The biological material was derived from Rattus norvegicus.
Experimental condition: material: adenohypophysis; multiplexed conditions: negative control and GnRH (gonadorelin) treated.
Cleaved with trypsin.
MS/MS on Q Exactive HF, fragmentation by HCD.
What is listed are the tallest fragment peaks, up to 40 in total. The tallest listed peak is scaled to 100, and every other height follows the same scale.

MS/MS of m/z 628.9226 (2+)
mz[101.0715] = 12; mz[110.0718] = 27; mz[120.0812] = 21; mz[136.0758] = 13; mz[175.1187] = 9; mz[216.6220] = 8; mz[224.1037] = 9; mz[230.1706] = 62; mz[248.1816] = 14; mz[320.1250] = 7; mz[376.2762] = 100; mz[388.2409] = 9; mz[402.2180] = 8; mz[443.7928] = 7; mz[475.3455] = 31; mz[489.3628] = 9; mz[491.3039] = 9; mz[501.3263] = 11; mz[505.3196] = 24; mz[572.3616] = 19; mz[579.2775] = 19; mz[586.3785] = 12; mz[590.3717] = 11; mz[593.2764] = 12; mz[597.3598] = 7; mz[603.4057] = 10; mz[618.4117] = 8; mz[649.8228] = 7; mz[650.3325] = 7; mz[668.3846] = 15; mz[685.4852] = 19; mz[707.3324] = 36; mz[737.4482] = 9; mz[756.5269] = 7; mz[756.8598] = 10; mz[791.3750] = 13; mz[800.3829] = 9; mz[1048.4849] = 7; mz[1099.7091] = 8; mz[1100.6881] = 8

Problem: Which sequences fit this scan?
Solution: [+229.1629]-SALAPVIK[+229.1629]
Posterior probability: 0.98
Lower-ranked matches: none

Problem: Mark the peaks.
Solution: 376.28 (y1+); 489.36 (y2+); 685.49 (y4+); 756.53 (y5+); 388.24 (b2+); 501.33 (b3+); 572.36 (b4+); 230.17 (tag ion)

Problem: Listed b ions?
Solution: b2, b3 and b4.

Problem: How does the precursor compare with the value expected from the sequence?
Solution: Referenced to the computed m/z of 628.9208, the error is +2.9 ppm.